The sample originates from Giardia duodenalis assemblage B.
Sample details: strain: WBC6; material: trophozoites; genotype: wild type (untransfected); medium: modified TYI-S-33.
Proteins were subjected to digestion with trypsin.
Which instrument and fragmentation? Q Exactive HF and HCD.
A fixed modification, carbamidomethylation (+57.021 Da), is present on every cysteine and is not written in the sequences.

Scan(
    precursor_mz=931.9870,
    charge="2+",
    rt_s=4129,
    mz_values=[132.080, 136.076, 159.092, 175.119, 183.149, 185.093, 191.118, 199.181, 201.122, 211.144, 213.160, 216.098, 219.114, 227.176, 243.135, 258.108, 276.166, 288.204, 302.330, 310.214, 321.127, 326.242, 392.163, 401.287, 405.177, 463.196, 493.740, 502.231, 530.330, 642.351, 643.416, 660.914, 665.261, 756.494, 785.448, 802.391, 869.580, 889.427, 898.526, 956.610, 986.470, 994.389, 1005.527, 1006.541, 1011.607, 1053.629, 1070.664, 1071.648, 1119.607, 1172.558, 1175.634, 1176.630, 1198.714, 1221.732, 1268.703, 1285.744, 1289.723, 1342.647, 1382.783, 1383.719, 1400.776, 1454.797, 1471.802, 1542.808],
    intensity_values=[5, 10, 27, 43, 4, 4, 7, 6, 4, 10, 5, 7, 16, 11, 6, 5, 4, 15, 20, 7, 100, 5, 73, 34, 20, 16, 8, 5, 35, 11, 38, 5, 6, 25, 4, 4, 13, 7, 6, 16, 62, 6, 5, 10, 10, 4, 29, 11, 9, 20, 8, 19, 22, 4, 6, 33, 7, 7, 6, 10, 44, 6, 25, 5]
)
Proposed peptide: (+42.01)-MFAADSQNSLLLELLR, almost certain, 99%
Chemical formula: C82H135N21O26S | Theoretical neutral mass: 1861.9608 Da | Matched intensity: 67% | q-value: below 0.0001 | Precursor neutral mass: 1861.959 Da
Labelled peaks:
m/z 175.119: y_1
m/z 288.204: y_2
m/z 401.287: y_3
m/z 530.330: y_4
m/z 643.416: y_5
m/z 756.494: y_6
m/z 869.580: y_7
m/z 956.610: y_8
m/z 1070.664: y_9
m/z 1198.714: y_10
m/z 1285.744: y_11
m/z 1400.776: y_12
m/z 1471.802: y_13
m/z 321.127: b_2
m/z 392.163: b_3
m/z 463.196: b_4
m/z 665.261: b_6
m/z 994.389: b_9
m/z 1053.629: y_9-NH3
m/z 1268.703: y_11-NH3
m/z 1382.783: y_12-H2O
m/z 1454.797: y_13-NH3
m/z 191.118: FA-CO internal
m/z 199.181: LL-CO internal
m/z 201.122: SL internal
m/z 216.098: SQ internal
m/z 219.114: FA internal
m/z 227.176: LL internal
m/z 243.135: LE internal
m/z 258.108: AAD internal
m/z 405.177: FAAD internal